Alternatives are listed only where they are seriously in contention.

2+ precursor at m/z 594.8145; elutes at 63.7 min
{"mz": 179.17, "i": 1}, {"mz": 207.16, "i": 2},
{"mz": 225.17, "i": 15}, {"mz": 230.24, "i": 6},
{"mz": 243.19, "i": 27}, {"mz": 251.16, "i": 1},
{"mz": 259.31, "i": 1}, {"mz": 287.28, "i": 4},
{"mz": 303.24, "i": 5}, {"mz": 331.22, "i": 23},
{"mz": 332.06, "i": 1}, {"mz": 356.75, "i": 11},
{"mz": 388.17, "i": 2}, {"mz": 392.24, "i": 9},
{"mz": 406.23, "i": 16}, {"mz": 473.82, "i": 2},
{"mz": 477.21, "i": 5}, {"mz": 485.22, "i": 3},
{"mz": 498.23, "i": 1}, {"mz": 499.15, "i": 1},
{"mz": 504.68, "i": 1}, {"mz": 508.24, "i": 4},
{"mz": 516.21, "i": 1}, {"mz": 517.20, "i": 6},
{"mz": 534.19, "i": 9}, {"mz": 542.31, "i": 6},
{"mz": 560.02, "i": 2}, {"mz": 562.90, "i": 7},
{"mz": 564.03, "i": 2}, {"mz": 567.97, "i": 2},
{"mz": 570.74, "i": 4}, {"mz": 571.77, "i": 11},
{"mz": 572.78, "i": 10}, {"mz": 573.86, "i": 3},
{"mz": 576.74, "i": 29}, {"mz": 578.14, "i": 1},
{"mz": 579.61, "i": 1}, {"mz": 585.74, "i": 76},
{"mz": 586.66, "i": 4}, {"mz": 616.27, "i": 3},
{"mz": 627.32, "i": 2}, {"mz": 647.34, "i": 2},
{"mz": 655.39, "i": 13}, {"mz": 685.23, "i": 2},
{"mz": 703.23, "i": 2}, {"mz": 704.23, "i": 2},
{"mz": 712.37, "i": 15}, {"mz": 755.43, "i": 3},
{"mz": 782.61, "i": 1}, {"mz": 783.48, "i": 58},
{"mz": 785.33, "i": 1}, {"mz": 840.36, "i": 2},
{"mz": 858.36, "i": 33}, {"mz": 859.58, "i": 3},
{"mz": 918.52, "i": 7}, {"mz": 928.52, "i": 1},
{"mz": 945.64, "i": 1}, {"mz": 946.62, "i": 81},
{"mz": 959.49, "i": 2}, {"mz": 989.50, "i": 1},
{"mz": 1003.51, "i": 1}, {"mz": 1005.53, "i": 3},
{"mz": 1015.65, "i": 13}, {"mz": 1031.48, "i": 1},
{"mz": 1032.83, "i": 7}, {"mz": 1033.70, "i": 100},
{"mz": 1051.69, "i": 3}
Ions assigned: y2+ +SH at 243.19, y3+ +Y at 406.23, y4+ +A at 477.21, y5+ +G at 534.19, y7+ +GL at 704.23, y9+ +PG at 858.36, b1+ +(tmt)-T at 331.22, b3+ +PG at 485.22, b4+ +G at 542.31, b5+ +L at 655.39, b6+ +G at 712.37, b7+ +A at 783.48, b8+ +Y at 946.62, b9+ +S at 1033.70, y2-H2O+ at 225.17, y3-H2O+ at 388.17, y9-H2O+ at 840.36, b9-H2O+ at 1015.65, a1+ at 303.24, a5+ at 627.32, a7+ at 755.43, a8+ at 918.52, a9+ at 1005.53, p-H2O++ at 585.74
Hits:
1) (tmt)-TPGGLGAYSH (prob. 99%)
Modifications: a TMT 6/10/11-plex tag on the N-terminus; Theoretical neutral mass: 1187.6138 Da; Mass error: +0.6 ppm; Explained intensity: 76%; Cleavages seen: 8 of 9; Termini: one end was not made by the enzyme

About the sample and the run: Derived from Paratrimastix pyriformis. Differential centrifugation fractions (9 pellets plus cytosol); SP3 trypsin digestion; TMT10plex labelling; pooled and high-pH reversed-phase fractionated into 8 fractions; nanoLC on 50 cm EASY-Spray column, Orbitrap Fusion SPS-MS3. Sample details: material: cells; tmt channels: differential centrifugation subcellular fractions (LOPIT). The digesting enzyme was trypsin. These are CID spectra acquired on Orbitrap Fusion. MS2 resolution: low (0.5 m/z tolerance).